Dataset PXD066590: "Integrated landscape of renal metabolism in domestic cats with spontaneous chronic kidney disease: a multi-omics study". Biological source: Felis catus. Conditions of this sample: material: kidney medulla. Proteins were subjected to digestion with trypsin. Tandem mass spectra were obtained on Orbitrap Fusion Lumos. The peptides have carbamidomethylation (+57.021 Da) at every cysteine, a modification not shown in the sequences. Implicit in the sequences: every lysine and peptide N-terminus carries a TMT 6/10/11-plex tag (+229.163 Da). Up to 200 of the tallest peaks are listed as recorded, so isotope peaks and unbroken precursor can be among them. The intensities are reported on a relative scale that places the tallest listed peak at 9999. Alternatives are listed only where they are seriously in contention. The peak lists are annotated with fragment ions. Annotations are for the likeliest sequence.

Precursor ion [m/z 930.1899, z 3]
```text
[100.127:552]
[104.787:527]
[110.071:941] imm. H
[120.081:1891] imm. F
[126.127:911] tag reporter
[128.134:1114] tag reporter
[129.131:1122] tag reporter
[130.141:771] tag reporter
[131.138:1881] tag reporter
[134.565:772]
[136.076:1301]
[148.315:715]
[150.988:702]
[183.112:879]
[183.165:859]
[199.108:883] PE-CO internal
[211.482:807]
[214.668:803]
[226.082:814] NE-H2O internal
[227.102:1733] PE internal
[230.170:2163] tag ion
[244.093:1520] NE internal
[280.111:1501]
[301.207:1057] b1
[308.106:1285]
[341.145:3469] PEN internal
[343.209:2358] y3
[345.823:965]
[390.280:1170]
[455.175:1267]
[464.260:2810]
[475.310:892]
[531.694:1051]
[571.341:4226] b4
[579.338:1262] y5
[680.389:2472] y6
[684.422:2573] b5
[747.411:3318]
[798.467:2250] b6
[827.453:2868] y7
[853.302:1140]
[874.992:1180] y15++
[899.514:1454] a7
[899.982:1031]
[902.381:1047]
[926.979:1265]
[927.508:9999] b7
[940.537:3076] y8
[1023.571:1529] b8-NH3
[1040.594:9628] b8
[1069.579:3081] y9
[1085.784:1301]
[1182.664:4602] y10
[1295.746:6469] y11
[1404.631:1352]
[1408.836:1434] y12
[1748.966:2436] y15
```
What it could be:
1. AVGNINELPENILLELFTHVPAR | 99%
PTMs: only the fixed ones | Chemical formula: C124[13C]4H207N32[15N]O36 | Monoisotopic mass: 2787.5486 Da | Species: Felis catus | Observed mass: 2787.548 Da